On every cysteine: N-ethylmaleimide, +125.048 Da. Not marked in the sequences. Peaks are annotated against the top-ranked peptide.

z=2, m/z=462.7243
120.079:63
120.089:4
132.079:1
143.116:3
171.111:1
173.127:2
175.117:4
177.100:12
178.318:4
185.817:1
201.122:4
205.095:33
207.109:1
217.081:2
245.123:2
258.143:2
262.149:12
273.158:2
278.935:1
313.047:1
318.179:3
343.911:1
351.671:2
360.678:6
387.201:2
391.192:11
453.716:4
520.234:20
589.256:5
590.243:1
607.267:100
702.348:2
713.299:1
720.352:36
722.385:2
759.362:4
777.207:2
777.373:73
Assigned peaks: y1 +R at 175.117, y2 +S at 262.149, y3 +E at 391.192, y4 +E at 520.234, y5 +S at 607.267, y6 +L at 720.352, y6 2+ at 360.678, y7 +G at 777.373, b2 +FG at 205.095, b3 +L at 318.179, y2-NH3 at 245.123, y5-H2O at 589.256, y5-NH3 at 590.243, y6-H2O at 702.348, y6-H2O 2+ at 351.671, y7-H2O at 759.362, b4-H2O at 387.201, a2 at 177.100, parent-H2O 2+ at 453.716, internal-GL-CO at 143.116, internal-GL at 171.111, internal-LS-CO at 173.127, internal-LS at 201.122, internal-SE at 217.081, internal-GLS at 258.143, imm(F) at 120.079
Call: FGLSEESR (confidence 0.99)
Modified residues: none
Elemental formula: C39H61N11O15
Theoretical neutral mass: 923.4349 Da
Error: -0.9 ppm
Matched intensity: 95%
Cleavages seen: 7 of 7
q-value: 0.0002
Observed mass: 923.434 Da
Residues the ladder does not order: none

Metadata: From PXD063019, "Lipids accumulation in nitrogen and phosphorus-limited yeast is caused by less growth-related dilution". The study's record names Yarrowia lipolytica and Rhodotorula toruloides. Experimental condition: strain: IFO0880; material: cells; method: label-free data-dependent acquisition, Orbitrap Fusion Lumos. The protease used was trypsin. Ion dissociation was performed by HCD.